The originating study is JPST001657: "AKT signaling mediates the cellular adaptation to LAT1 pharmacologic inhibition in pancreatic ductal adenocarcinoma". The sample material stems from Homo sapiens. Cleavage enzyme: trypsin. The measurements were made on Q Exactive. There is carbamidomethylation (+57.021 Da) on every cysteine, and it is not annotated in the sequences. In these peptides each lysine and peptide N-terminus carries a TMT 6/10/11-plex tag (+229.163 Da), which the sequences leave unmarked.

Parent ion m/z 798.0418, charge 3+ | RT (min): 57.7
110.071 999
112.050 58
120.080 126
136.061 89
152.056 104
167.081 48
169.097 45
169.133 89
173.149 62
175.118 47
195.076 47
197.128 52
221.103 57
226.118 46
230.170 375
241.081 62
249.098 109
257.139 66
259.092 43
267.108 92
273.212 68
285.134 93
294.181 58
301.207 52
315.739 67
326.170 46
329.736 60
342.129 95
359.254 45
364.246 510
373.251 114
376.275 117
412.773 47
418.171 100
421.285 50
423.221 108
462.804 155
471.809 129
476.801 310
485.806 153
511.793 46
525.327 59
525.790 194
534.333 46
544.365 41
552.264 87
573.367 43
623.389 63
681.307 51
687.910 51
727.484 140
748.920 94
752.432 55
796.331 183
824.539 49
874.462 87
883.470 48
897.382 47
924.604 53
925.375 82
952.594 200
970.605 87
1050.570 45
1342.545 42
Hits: {"AKS(ph)PQPPVEEEDEHFD": "almost certain"}
Explained intensity: 67%; Backbone bonds with an ion: 4 of 15; Protein match: Heterogeneous nuclear ribonucleoprotein U (HNRNPU, Q00839); Location: 269-284; Species: Homo sapiens; Neutral mass: 2391.104 Da
Marked peaks: Imm-H = 110.071; Imm-F = 120.080; PV-CO internal = 169.133; PV internal = 197.128; PQ internal = 226.118; intact tag = 230.170; EE-H2O internal = 241.081; EH-H2O internal = 249.098; HF-CO internal = 257.139; EE internal = 259.092; EH internal = 267.108; a1 = 273.212; HF internal = 285.134; PPV internal = 294.181; b1 = 301.207; PVE internal = 326.170; b2^2+ = 329.736; b3-H3PO4^2+ = 364.246; b4-H3PO4^2+ = 412.773; y3 = 418.171; PPVE internal = 423.221; b5-H3PO4^2+ = 476.801; b6-H3PO4^2+ = 525.327; b5^2+ = 525.790; PPVEE internal = 552.264; b8-H3PO4^2+ = 623.389; PPVEEE internal = 681.307; b9-H3PO4^2+ = 687.910; b3-H3PO4 = 727.484; b10-H3PO4^2+ = 752.432; b4-H3PO4 = 824.539; b12-H3PO4^2+ = 874.462; b5-H3PO4 = 952.594; b5 = 1050.570; y11 = 1342.545